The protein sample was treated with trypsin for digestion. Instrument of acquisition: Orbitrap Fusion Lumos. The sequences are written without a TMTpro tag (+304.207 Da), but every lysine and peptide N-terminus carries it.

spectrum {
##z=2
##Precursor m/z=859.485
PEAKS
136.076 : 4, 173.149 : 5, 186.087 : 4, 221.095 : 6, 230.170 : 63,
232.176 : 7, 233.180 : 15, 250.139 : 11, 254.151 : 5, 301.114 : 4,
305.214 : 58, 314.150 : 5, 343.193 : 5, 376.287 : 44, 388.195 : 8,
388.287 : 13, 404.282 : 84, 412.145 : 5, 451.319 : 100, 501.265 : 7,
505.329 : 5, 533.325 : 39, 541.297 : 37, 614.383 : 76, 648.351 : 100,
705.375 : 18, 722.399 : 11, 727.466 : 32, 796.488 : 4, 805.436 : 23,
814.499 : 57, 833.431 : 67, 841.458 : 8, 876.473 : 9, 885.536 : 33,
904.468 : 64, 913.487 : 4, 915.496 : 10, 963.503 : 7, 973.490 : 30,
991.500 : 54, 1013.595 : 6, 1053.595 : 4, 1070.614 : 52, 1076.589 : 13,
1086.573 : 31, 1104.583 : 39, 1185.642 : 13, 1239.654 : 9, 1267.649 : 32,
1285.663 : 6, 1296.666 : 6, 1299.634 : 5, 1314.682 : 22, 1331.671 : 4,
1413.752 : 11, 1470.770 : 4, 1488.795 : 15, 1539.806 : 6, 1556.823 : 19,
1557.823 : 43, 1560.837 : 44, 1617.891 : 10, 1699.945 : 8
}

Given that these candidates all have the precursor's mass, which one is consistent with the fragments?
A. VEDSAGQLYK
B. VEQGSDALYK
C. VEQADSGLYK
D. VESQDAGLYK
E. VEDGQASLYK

E - VEDGQASLYK.

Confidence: 99%
Fragment matches:
m/z 451.32: y1
m/z 614.38: y2
m/z 727.47: y3
m/z 814.50: y4
m/z 885.54: y5
m/z 1013.60: y6
m/z 1070.61: y7
m/z 1185.64: y8
m/z 1314.68: y9
m/z 404.28: b1
m/z 533.33: b2
m/z 648.35: b3
m/z 705.38: b4
m/z 833.43: b5
m/z 904.47: b6
m/z 991.50: b7
m/z 1104.58: b8
m/z 1267.65: b9
m/z 796.49: y4-H2O
m/z 1053.60: y7-NH3
m/z 1296.67: y9-H2O
m/z 973.49: b7-H2O
m/z 1086.57: b8-H2O
m/z 376.29: a1
m/z 505.33: a2
m/z 805.44: a5
m/z 876.47: a6
m/z 963.50: a7
m/z 1076.59: a8
m/z 1239.65: a9
m/z 186.09: GQ internal
m/z 301.11: DGQ internal
m/z 136.08: immonium Y
m/z 305.21: intact tag